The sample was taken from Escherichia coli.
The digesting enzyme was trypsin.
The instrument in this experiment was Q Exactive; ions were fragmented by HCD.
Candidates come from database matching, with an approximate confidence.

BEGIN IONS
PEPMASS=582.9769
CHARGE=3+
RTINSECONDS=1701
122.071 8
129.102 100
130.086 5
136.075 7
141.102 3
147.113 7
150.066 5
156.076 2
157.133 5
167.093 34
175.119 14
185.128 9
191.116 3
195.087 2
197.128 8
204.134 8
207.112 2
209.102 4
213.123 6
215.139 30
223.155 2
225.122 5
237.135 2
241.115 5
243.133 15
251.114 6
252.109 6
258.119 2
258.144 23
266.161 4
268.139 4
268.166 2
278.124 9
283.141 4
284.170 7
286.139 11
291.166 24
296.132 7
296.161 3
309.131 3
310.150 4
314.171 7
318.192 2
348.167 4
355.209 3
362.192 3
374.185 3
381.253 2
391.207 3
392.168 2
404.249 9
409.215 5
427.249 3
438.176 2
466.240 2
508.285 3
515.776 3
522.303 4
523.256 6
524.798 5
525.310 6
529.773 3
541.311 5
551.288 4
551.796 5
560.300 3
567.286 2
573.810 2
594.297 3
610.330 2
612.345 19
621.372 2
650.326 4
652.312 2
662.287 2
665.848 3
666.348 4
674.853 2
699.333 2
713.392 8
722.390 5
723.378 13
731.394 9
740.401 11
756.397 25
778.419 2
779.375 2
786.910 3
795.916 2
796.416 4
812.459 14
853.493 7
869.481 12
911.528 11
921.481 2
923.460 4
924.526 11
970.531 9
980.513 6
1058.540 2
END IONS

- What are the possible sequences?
  [Carbamidomethyl]-VELENGHVVTAHISGK, probability 90%

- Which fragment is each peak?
  129.10  a_1
130.09  y_1-NH3
147.11  y_1
204.13  y_2
258.14  a_2
286.14  b_2
291.17  y_3
309.13  internal NGH
310.15  internal TAH
404.25  y_4
438.18  internal ENGH
524.80  y_10^2+
541.31  y_5
610.33  y_12^2+
612.35  y_6
665.85  y_13-H2O^2+
666.35  y_13-H2O^2+ 13C
674.85  y_13^2+
699.33  b_6
713.39  y_7
722.39  y_14-H2O^2+
731.39  y_14^2+
786.91  y_15-H2O^2+
795.92  y_15^2+
796.42  y_15^2+ 13C
812.46  y_8
911.53  y_9

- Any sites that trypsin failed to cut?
  It has none.

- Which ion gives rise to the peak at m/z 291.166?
  The ion y_3 gives the peak at m/z 291.166; it corresponds to the last 3 residues (SGK), charge 1+.

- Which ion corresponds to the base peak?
  m/z 129.102 is identified as a_1, representing the first residue (V), charge 1+, minus CO.

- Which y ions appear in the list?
  y1, y2, y3, y4, y5, y6, y7, y8, y9, y10, y12, y13, y14 and y15.